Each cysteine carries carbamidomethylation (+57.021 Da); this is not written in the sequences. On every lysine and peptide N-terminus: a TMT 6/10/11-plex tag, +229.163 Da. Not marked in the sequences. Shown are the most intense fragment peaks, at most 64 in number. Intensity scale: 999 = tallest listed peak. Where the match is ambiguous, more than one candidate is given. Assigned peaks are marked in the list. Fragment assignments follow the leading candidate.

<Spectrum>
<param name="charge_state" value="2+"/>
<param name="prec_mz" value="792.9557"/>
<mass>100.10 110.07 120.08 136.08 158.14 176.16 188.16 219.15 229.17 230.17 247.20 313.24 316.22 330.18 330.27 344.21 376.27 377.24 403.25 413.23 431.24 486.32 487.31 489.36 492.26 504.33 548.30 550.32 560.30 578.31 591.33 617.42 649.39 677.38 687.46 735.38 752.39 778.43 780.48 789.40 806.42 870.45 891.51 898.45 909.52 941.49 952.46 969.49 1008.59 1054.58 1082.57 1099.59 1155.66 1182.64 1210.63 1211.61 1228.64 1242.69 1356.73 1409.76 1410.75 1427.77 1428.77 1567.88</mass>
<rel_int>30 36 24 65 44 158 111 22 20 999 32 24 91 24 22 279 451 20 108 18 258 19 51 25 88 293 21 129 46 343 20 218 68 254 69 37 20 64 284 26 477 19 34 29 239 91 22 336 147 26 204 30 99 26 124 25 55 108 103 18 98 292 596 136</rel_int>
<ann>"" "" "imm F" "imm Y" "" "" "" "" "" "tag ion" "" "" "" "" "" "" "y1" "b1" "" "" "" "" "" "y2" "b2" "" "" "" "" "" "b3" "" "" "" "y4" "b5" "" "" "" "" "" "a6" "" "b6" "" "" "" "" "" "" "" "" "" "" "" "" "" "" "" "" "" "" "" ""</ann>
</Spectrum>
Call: FDVSGYPTLK (strong, 90%)
Monoisotopic mass: 1583.8965 Da; Mass error: +0.2 ppm; Backbone bonds with an ion: 7 of 9; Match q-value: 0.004; Taxon: Nematostella vectensis; Measured neutral mass: 1583.897 Da; Residues whose order the peaks leave open: S4-G5, P7-T8

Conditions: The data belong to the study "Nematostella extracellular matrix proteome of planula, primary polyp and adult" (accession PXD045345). The sample is from Nematostella vectensis. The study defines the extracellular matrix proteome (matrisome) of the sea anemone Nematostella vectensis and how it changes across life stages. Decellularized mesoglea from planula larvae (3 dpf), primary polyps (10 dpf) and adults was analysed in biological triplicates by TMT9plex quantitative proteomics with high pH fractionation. The sample: material: decellularized mesoglea (extracellular matrix). Enzyme: trypsin. Instrument of acquisition: Q Exactive.